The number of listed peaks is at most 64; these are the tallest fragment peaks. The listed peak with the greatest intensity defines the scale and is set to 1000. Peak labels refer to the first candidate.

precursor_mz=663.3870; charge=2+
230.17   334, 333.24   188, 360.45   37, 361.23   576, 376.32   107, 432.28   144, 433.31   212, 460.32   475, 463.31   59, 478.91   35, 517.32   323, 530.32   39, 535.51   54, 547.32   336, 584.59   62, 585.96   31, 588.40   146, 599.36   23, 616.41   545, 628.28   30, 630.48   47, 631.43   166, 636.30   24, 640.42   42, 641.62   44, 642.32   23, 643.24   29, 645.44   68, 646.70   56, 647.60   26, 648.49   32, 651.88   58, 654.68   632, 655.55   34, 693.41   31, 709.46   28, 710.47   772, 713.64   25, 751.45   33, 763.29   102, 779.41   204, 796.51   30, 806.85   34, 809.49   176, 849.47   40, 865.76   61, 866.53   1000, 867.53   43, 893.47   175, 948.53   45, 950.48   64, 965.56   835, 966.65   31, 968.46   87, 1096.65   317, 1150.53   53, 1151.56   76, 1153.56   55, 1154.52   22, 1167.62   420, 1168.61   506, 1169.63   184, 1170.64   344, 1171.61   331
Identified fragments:
- y1, 376.32
- y2, 433.31
- y3, 547.32
- y4, 710.47
- y5, 809.49
- y6, 866.53
- y7, 965.56
- b1, 361.23
- b2, 460.32
- b3, 517.32
- b4, 616.41
- b5, 779.41
- b6, 893.47
- b7, 950.48
- y3-NH3, 530.32
- y4-NH3, 693.41
- y6-NH3, 849.47
- y7-NH3, 948.53
- a1, 333.24
- a2, 432.28
- a4, 588.40
- a5, 751.45
- precursor-H2O^2, 654.68
- y6+i, 867.53
- y7+i, 966.65
What it could be:
1. (+229.16)-MVGVYNGK(+229.16) | 99%
Modifications: a TMT 6/10/11-plex tag on the N-terminus and a TMT 6/10/11-plex tag on K8; Molecular formula: C54[13C]8H102N12[15N]2O15S; Calculated monoisotopic mass: 1324.7579 Da; Precursor mass error: +1.2 ppm; Explained intensity: 64%; Bonds covered: 7 of 7; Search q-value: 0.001; Source protein: Small ribosomal subunit protein uS19 (RPS15, P62841); Residues: 93-100; Measured neutral mass: 1324.759 Da

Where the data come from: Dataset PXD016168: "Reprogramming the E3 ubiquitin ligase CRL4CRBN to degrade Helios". The analysed material came from Homo sapiens. Proteolysis: trypsin. Tandem mass spectra were obtained on Orbitrap Fusion Lumos by means of CID fragmentation. Fragment m/z values are accurate only to about 0.5.